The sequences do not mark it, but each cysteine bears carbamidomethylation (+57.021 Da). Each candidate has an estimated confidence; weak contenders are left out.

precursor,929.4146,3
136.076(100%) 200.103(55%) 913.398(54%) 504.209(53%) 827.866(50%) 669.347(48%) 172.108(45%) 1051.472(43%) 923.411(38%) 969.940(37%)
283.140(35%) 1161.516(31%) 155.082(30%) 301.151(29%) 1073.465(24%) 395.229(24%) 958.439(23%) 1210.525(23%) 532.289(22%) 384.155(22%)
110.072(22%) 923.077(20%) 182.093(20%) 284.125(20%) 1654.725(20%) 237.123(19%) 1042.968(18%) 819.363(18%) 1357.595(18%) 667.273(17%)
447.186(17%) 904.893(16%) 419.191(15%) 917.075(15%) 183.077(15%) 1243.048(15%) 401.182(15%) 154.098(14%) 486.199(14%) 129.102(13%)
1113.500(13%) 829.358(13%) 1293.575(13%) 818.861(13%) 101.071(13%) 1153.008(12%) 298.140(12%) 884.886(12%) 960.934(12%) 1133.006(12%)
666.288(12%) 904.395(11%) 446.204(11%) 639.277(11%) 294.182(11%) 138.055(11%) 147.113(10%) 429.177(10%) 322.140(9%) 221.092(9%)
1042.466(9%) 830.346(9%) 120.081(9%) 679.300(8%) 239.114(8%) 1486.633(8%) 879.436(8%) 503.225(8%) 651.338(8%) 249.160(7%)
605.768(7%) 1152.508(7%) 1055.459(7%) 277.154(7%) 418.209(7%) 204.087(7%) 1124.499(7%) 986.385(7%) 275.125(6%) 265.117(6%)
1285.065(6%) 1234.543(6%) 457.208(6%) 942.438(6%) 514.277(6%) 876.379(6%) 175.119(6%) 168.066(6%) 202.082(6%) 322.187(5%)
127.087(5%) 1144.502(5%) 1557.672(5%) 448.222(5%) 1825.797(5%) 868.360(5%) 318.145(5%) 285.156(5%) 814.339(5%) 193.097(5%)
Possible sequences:
#1 QATYGYYLGNPAEFHDSSDHHTFK with an M+1 precursor [90%]
Modified residues: none
Formula: C126H169N33O40
Theoretical neutral mass: 2784.2205 Da
Cleavages seen: 20 of 23
Protein's organism: Homo sapiens
Peak annotations: 147.11 y1; 294.18 y2; 395.23 y3; 532.29 y4; 669.35 y5; 958.44 y8; 1073.47 y9; 1210.53 y10; 605.77 y10 2+; 1357.60 y11; 679.30 y11 2+; 1486.63 y12; 1557.67 y13; 1654.73 y14; 827.87 y14 2+; 884.89 y15 2+; 1825.80 y16; 913.40 y16 2+; 969.94 y17 2+; 1051.47 y18 2+; 1133.01 y19 2+; 1161.52 y20 2+; 1243.05 y21 2+; 1293.58 y22 2+; 200.10 b2; 301.15 b3; 129.10 y1-H2O; 277.15 y2-NH3; 514.28 y4-H2O; 651.34 y5-H2O; 1055.46 y9-H2O; 818.86 y14-H2O 2+; 876.38 y15-NH3 2+; 904.40 y16-H2O 2+; 904.89 y16-NH3 2+; 960.93 y17-H2O 2+; 1042.47 y18-H2O 2+; 1042.97 y18-NH3 2+; 1124.50 y19-NH3 2+; 1152.51 y20-H2O 2+; 1153.01 y20-NH3 2+; 1234.54 y21-NH3 2+; 1285.07 y22-NH3 2+; 182.09 b2-H2O; 183.08 b2-NH3; 283.14 b3-H2O; 284.13 b3-NH3; 446.20 b4-H2O; 447.19 b4-NH3; 503.23 b5-H2O; 504.21 b5-NH3; 666.29 b6-H2O; 667.27 b6-NH3; 829.36 b7-H2O; 942.44 b8-H2O; 1113.50 b10-H2O; 101.07 a1; 172.11 a2; 923.08 p-H2O 3+; 923.41 p-NH3 3+; 193.10 int. YG-CO; 221.09 int. YG; 237.12 int. TY-CO; 239.11 int. HT; 265.12 int. TY; 275.13 int. HH; 285.16 int. LGN; 298.14 int. PAE; 322.14 int. TYG; 384.16 int. YGY; 448.22 int. YLGN; 110.07 imm H; 120.08 imm F; 136.08 imm Y; 819.36 y14-H2O 2+ 13C

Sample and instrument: Source species: Homo sapiens. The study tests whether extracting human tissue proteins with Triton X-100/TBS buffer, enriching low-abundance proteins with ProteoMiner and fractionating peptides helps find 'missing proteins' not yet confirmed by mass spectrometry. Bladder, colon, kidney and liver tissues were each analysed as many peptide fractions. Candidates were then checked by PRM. Protease: trypsin. Fragmentation by HCD.